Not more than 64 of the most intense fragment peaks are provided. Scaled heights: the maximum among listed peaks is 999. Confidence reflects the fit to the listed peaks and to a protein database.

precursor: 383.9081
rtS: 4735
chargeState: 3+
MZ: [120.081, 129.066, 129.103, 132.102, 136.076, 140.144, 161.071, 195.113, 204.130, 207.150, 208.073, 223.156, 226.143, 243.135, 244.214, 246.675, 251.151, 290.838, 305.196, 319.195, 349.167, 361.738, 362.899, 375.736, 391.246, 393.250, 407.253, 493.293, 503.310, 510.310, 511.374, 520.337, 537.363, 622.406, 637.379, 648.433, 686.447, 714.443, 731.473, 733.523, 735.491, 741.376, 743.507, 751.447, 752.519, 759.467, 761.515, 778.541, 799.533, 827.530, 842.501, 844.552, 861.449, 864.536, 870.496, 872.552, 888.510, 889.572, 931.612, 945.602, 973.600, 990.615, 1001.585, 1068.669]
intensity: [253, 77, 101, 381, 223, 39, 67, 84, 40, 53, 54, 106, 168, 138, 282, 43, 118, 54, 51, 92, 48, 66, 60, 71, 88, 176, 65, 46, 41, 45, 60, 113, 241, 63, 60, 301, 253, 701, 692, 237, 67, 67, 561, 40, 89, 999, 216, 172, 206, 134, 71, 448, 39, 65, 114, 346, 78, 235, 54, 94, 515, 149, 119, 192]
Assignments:
- 132.102: y(1) +L
- 251.151: b(2) +HL
- 407.253: b(3) +R
- 204.130: b(3)(2+)
- 520.337: b(4) +L
- 648.433: b(5) +K
- 761.515: b(6) +L
- 889.572: b(7) +Q
- 243.135: y(2)-H2O
- 503.310: b(4)-NH3
- 743.507: b(6)-H2O
- 872.552: b(7)-NH3
- 1001.585: b(8)-NH3
- 223.156: a(2)
- 733.523: a(6)
- 511.374: internal LRLK
Proposed sequence: HLRLKLQEL [0.99]
Modified residues: none; Molecular formula: C52H92N16O13; Calculated monoisotopic mass: 1148.7030 Da; Intensity explained: 28%; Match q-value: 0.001; Source protein: Differentially expressed in FDCP 8 homolog (DEF8, Q6ZN54); Residues: 176-184; Precursor neutral mass: 1148.702 Da; Order taken from the database: H1-L2

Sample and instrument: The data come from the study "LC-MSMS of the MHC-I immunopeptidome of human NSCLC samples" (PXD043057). Organism of origin: Homo sapiens. Sample details: material: lung tumor tissue; clinical group: non-small cell lung carcinoma; extract: MHC class I immunoprecipitation (W6/32), eluted peptides. No protease digestion was performed before the peptides were measured. Run on orbitrap.